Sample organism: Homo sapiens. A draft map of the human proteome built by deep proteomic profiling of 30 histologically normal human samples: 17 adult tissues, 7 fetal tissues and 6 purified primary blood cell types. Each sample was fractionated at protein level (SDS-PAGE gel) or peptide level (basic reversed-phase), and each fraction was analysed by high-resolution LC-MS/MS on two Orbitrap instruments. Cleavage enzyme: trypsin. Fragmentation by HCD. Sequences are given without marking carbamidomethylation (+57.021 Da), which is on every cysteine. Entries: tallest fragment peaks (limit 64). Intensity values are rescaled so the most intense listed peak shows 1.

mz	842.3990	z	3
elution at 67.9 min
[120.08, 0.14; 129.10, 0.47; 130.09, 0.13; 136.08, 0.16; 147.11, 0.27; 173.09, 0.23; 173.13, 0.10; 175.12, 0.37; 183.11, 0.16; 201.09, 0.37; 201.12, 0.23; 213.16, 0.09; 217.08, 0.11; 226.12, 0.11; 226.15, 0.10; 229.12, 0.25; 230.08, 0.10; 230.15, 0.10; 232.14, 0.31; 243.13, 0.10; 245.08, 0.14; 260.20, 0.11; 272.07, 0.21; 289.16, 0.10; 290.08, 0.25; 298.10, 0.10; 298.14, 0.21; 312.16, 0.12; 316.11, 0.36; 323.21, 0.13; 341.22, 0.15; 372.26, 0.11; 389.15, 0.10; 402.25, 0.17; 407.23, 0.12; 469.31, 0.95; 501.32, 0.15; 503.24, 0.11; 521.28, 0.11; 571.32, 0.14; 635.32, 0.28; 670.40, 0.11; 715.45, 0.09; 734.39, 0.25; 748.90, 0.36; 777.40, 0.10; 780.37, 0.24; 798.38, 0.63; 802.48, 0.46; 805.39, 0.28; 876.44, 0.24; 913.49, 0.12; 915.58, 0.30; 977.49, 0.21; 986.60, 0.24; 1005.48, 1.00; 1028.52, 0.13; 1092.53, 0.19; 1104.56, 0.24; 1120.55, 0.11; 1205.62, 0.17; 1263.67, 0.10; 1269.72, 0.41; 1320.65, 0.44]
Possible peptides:
1. AEAERTFAEVTDLDNEVNNM[+15.9949]LK (99%)
Calculated mass: 2524.1751 Da
Backbone bonds with an ion: 11 of 21
From protein: Laminin subunit gamma-1 (LAMC1, P11047)
Protein's organism: Homo sapiens
Neutral mass: 2524.175 Da
Order taken from the database: A1-E2, A3-F7, V10-D14, N15-E16
Ions assigned: y1+ 147.11, y2+ 260.20, y3+ 407.23, y4+ 521.28, y5+ 635.32, y6+ 734.39, y8+ 977.49, b2+ 201.09, b7+ 805.39, b8+ 876.44, b9++ 503.24, y1-H2O+ 129.10, y1-NH3+ 130.09, y5-CH4SO+ 571.32, a2+ 173.09, imm F 120.08